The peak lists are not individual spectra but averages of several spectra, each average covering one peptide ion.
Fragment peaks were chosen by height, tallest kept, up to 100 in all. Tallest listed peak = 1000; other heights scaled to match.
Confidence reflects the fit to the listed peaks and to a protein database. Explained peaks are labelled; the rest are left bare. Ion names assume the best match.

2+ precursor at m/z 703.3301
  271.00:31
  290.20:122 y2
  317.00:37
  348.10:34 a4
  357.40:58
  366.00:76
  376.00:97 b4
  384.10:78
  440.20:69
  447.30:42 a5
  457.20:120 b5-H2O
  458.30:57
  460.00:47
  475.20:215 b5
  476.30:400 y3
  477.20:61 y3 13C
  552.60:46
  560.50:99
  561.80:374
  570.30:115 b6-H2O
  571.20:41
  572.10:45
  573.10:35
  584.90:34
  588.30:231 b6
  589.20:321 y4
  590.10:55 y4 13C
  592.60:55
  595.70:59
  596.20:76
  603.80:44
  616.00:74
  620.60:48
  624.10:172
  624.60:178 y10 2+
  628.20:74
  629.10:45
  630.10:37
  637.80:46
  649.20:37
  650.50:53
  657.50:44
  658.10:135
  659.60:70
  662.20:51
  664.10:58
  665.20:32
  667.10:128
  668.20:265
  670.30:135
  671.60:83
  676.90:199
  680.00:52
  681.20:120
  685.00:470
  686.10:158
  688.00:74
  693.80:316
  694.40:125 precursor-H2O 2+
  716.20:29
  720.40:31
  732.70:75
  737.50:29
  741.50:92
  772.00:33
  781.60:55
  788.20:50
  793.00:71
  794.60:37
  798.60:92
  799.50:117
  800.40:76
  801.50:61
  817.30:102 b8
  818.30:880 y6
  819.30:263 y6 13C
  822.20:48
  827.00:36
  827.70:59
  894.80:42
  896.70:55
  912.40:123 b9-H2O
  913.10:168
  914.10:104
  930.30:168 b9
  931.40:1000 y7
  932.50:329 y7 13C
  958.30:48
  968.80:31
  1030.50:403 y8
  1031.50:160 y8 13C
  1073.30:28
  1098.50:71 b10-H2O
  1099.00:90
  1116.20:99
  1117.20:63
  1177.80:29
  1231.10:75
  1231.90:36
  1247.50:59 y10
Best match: SAGC(+57.02)VINDLWDR
Conf.: 99%
Modified residues: carbamidomethylation on C4
Molecular formula: C59H92N18O20S
Calculated monoisotopic mass: 1404.6456 Da
Bonds covered: 7 of 11
Residues the ladder does not order: S1-A2, G3-C4, N7-D8, D11-R12

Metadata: Sample organism: Schizosaccharomyces pombe. Fragmentation technique: CID. The fragment scans are low resolution (about ±0.5 m/z).